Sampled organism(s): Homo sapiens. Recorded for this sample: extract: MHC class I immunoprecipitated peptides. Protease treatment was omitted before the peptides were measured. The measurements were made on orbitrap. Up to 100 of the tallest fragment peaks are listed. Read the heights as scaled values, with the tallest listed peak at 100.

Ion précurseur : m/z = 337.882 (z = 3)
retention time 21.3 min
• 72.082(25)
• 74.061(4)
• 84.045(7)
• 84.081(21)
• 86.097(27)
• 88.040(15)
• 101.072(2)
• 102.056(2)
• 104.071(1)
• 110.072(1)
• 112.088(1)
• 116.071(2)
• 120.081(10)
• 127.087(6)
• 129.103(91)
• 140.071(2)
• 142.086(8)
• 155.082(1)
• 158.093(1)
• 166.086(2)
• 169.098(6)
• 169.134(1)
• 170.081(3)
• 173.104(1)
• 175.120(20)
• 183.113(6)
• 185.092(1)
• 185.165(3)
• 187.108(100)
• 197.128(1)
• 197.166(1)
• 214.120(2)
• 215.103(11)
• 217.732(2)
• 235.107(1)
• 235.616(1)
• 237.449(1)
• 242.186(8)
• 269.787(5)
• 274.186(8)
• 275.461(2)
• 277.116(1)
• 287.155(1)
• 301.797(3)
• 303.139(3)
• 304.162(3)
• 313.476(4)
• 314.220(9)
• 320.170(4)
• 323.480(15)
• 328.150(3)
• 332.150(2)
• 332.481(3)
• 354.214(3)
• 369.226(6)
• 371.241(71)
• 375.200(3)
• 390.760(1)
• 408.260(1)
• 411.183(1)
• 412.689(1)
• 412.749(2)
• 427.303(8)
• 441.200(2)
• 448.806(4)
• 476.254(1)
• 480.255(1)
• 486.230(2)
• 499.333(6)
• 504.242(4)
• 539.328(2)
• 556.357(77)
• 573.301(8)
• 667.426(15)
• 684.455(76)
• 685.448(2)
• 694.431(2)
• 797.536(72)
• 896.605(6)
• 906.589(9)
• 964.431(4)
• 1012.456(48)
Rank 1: DVIKGKPVR 99%
Mods: none
Intensity explained: 65%
Bond coverage: 8 of 8
Precursor neutral mass: 1010.624 Da
Order not fixed by the main ion series: none
Assigned peaks: y1 (175.12), y2 (274.19), y3 (371.24), y4 (499.33), y5 (556.36), y6 (684.46), y7 (797.54), y8 (896.61), y8++ (448.81), b2 (215.10), y1-NH3 (158.09), y3-NH3 (354.21), y5-NH3 (539.33), y6-NH3 (667.43), y7-NH3++ (390.76), a1 (88.04), a2 (187.11), internal-PV-CO (169.13), internal-PV (197.13), internal-IK (242.19), internal-KGK (314.22), internal-IKGK (427.30), imm V (72.08), imm K-NH3 (84.08), imm L/I (86.10), imm R-NH3 (112.09)